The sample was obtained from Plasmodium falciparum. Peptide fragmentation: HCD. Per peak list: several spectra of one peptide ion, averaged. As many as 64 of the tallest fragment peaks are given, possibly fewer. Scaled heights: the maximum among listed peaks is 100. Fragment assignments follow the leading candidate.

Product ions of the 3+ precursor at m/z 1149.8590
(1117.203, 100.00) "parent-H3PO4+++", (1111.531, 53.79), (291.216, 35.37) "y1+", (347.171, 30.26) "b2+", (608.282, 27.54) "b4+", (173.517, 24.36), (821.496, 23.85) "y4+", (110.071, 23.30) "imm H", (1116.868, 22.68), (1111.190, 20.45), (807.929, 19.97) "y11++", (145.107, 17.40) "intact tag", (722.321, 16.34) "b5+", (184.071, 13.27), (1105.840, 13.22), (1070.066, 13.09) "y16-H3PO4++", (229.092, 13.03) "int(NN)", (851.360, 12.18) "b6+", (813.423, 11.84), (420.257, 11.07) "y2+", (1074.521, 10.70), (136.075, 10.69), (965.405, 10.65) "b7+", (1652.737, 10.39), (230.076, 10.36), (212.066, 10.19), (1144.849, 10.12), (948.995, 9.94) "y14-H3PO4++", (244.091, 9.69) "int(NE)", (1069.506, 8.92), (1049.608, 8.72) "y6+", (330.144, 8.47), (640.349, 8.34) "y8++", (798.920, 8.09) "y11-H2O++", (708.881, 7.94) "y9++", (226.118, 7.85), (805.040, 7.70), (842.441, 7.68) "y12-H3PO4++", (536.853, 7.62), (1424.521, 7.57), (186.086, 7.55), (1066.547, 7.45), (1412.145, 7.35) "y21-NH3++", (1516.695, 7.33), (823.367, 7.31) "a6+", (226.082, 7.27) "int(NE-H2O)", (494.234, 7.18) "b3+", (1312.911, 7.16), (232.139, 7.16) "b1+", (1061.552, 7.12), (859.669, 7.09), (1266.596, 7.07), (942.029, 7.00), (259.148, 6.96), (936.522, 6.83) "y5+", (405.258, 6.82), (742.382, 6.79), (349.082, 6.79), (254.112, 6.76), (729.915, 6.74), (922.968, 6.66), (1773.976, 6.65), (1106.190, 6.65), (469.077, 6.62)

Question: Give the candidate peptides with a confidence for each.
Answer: (itraq4)-SDFNNENMDELNVS(ph)PTHTEIDK(itraq4)EEK(itraq4)
Est. probability: 0.95

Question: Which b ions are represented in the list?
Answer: b1, b2, b3, b4, b5, b6 and b7.

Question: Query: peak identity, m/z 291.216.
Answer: m/z: 291.216 | Ion: y1+ | Description: the last residue (K), charge 1+

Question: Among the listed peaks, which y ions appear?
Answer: y1, y2, y4, y5, y6, y8, y9 and y11.